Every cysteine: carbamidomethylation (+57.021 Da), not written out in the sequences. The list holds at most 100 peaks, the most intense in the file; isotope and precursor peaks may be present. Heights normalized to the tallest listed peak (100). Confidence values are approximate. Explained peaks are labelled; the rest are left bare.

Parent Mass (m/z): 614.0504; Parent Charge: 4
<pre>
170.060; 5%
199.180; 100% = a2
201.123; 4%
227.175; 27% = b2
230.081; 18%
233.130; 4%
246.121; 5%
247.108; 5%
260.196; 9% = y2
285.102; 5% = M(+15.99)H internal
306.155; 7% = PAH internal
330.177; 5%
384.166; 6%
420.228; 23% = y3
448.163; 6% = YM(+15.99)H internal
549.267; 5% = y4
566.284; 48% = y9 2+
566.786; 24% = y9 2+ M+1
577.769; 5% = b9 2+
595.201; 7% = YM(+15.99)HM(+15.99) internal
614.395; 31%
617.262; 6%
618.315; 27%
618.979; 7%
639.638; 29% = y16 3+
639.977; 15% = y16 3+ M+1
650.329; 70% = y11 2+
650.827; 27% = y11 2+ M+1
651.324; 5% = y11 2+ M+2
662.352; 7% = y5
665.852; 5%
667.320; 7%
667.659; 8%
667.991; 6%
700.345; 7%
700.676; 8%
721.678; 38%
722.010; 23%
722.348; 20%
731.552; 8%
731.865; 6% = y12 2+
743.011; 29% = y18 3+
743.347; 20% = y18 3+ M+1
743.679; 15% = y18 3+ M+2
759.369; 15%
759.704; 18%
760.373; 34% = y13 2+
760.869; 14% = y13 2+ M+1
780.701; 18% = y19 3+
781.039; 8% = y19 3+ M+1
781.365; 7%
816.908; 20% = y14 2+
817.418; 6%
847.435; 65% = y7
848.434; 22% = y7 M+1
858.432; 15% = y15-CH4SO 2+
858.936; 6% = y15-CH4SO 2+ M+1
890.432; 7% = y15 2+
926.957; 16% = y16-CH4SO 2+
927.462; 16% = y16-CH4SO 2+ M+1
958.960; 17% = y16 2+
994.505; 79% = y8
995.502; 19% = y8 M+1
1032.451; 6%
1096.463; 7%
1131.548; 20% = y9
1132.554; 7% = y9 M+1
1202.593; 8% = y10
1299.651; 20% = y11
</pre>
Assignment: LLYM(+15.99)HM(+15.99)LGYPAHFGQLECLK, 0.99
Formula: C112H169N27O29S3 | Calculated mass: 2452.1742 Da | Error: -0.7 ppm | Bonds covered: 16 of 19 | Source protein: AP-1 complex subunit gamma-1 (Ap1g1, P22892) | Measured neutral mass: 2452.172 Da | Stretches of unproven order: Y3-M4, G14-Q15, L19-K20

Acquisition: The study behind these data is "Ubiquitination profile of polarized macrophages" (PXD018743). The sample material stems from Mus musculus. Proteolytic enzyme: trypsin. The fragmentation method was HCD, and the measurements were made on Q Exactive.